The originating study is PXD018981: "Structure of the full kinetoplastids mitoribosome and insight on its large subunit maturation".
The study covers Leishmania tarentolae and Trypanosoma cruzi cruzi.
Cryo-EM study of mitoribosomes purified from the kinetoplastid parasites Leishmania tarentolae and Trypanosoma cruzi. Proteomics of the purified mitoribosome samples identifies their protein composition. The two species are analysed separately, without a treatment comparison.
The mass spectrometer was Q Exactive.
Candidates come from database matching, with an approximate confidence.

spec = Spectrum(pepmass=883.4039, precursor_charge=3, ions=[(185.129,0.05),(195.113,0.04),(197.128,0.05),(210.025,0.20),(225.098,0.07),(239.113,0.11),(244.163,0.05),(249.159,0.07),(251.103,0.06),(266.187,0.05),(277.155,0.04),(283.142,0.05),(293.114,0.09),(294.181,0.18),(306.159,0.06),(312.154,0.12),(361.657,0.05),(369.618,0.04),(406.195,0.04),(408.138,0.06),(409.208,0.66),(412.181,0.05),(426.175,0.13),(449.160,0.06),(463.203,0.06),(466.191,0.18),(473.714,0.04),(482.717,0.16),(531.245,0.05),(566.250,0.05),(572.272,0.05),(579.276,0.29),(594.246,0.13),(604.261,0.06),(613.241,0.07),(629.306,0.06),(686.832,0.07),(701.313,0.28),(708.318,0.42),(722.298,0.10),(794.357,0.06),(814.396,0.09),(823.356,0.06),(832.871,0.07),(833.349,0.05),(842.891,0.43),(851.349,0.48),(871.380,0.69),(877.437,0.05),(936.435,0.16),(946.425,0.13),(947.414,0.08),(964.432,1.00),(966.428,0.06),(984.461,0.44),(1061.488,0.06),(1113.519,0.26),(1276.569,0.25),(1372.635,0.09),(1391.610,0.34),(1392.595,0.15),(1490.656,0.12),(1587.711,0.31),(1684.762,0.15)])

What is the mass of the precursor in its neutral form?
2647.190 Da, found by subtracting 1.00728 from the m/z and multiplying the difference by 3.

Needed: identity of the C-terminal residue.
Arginine, written R.

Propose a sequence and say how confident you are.
- THSHMQELPPVDYELYELC[Carbamidomethyl]MR (prob. 0.99)

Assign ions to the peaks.
  195.113 internal-PP
  197.128 internal-PV
  225.098 internal-HS
  239.113 b2
  249.159 internal-LY-CO
  277.155 internal-LY
  293.114 internal-YE
  294.181 internal-PPV
  306.159 y2
  312.154 internal-PVD
  361.657 b6(2+)
  406.195 internal-YEL
  408.138 internal-DYE
  409.208 internal-PPVD
  426.175 b7(2+)
  449.160 y3-NH3
  463.203 b4
  466.191 y3
  473.714 b8-H2O(2+)
  482.717 b8(2+)
  531.245 b9(2+)
  566.250 a5
  572.272 internal-PPVDY
  579.276 y4
  594.246 b5
  604.261 internal-PVDYE
  629.306 b11(2+)
  686.832 b12(2+)
  701.313 internal-PPVDYE
  708.318 y5
  722.298 b6
  794.357 y12(2+)
  823.356 a7
  832.871 b14(2+)
  833.349 b7-H2O
  842.891 y13(2+)
  851.349 b7
  871.380 y6
  936.435 a8
  946.425 b8-H2O
  947.414 b8-NH3
  964.432 b8
  984.461 y7
  1061.488 b9
  1113.519 y8
  1276.569 y9
  1372.635 b12
  1391.610 y10
  1392.595 y10 M+1
  1490.656 y11
  1587.711 y12
  1684.762 y13

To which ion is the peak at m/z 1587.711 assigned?
Assignment for m/z 1587.711: y12, i.e. the last 12 residues (PVDYELYELCMR), charge 1+.

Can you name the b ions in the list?
b2, b4, b5, b6, b7, b8, b9, b11, b12 and b14.

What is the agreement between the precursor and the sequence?
The mass error is +1.1 ppm, as the calculated m/z is 883.4029.

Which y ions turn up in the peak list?
y2, y3, y4, y5, y6, y7, y8, y9, y10, y11, y12 and y13.